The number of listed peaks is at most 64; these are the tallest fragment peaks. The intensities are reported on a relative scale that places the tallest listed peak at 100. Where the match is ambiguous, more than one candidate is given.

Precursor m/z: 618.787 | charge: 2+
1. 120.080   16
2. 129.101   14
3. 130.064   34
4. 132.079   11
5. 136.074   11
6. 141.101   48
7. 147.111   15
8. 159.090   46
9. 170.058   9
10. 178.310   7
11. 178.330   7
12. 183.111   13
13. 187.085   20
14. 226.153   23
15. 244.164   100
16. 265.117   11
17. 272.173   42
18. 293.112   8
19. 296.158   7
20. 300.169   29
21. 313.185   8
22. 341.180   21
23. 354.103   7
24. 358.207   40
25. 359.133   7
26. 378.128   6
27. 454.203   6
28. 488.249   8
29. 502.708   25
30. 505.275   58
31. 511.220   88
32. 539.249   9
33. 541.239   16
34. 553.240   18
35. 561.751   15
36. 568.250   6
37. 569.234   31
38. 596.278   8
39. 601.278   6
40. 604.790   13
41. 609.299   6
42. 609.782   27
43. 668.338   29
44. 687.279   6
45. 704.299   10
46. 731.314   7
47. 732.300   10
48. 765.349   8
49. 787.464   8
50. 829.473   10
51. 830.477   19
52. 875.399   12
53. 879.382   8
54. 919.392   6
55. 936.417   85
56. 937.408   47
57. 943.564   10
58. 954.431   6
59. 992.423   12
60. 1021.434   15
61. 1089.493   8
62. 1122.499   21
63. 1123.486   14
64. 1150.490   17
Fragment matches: 147.111 y1 +K, 244.164 y2 +P, 358.207 y3 +N, 505.275 y4 +F, 668.338 y5 +Y, 765.349 y6 +N[-17.0265], 937.408 y8 +GD, 1123.486 y9 +W, 300.169 b2 +LW, 569.234 b5 +GDN[-17.0265], 732.300 b6 +Y, 879.382 b7 +F, 129.101 y1-18, 226.153 y2-18, 341.180 y3-17, 488.249 y4-17, 919.392 y8-18, 553.240 y9-18^2, 454.203 b4-18, 272.173 a2, 541.239 a5, 704.299 a6, 609.782 parent-18^2, 359.133 int(WGD), 120.080 imm(F), 136.074 imm(Y), 159.090 imm(W)
Candidate: LWGDN[-17.0265]YFNPK (0.75)

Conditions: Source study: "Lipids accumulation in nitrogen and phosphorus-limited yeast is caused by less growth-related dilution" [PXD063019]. Species in the dataset: Yarrowia lipolytica and Rhodotorula toruloides. Experimental condition: strain: IFO0880; material: cells; method: label-free data-dependent acquisition, Orbitrap Fusion Lumos. The enzyme used for digestion was trypsin. Acquired with HCD fragmentation.